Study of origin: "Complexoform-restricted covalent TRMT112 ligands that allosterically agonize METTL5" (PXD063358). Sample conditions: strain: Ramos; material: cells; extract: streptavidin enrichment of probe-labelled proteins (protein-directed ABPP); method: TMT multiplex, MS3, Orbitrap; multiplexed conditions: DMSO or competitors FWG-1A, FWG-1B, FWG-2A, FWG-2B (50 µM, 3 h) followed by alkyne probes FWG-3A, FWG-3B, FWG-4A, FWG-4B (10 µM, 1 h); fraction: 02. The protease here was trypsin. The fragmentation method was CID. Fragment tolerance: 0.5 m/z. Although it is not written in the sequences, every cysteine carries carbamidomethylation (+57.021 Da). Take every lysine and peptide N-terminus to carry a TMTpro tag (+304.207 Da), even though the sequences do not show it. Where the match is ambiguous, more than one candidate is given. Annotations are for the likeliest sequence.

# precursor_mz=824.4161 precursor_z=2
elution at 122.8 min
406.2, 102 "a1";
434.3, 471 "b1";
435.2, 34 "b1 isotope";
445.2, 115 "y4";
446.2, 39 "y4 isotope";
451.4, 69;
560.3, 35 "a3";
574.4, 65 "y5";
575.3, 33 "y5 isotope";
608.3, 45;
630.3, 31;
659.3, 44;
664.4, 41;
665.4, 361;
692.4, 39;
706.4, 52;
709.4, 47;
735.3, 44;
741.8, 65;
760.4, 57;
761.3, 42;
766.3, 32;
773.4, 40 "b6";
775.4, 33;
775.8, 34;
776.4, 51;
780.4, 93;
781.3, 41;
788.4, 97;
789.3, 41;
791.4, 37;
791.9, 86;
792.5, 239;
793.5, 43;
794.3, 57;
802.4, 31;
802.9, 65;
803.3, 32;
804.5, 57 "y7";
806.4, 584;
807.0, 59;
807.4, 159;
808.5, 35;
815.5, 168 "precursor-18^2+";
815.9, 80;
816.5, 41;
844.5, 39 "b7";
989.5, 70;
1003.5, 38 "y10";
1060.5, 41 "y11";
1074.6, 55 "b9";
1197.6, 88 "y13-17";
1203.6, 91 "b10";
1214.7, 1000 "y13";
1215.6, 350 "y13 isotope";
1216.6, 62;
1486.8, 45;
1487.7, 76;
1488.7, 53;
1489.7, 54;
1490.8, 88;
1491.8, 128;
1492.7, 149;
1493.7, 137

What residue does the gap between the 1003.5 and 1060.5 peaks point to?
Delta = 57.0; match: glycine (G) (residue mass 57.0).

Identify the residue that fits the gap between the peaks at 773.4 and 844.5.
A gap of 71.1 fits alanine (A), residue mass 71.0.

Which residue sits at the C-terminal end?
It is arginine (R).

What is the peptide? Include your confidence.
EPGGGAATEEGVNR (very high)

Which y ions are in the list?
y4, y5, y7, y10, y11 and y13.

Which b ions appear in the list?
b1, b6, b7, b9 and b10.